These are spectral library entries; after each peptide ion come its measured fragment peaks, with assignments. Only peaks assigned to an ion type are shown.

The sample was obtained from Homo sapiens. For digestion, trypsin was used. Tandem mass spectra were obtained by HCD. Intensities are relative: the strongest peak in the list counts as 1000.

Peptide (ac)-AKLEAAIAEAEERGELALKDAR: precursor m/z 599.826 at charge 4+
102.055   46 = immonium E
173.092   60 = internal EA-CO
175.119   48 = y1
201.087   61 = internal EA
215.139   116 = internal LE-CO
224.139   144 = b2-H2O
225.124   57 = b2-NH3
242.150   190 = b2
243.134   177 = internal LE
246.156   315 = y2
272.123   57 = internal EAA
301.685   63 = y5 2+
314.171   87 = internal LEA
355.234   86 = b3
357.211   53 = internal LKD
361.183   87 = y3
385.207   123 = internal LEAA
484.276   49 = b4
486.594   46 = y13 3+
489.282   98 = y4
553.291   119 = y15 3+
555.311   70 = b5
590.984   105 = y16 3+
591.317   144 = y16 3+ 13C
595.321   199 = prec-H2O 4+
595.572   224 = prec-NH3 4+
602.363   65 = y5
614.659   67 = y17 3+
626.352   209 = b6
629.347   63 = y11 2+
638.339   86 = y18 3+
638.675   143 = y18 3+ 13C
681.355   57 = y19 3+
681.690   107 = y19 3+ 13C
693.870   133 = y12 2+
719.048   148 = y20 3+
729.387   337 = y13 2+
739.432   64 = b7
793.909   424 = y14 2+
805.908   68 = b15 2+
829.428   1000 = y15 2+
885.971   287 = y16 2+
921.490   200 = y17 2+
921.988   258 = y17 2+ 13C
957.008   383 = y18 2+
1021.524   115 = y19 2+
Est. probability: 99%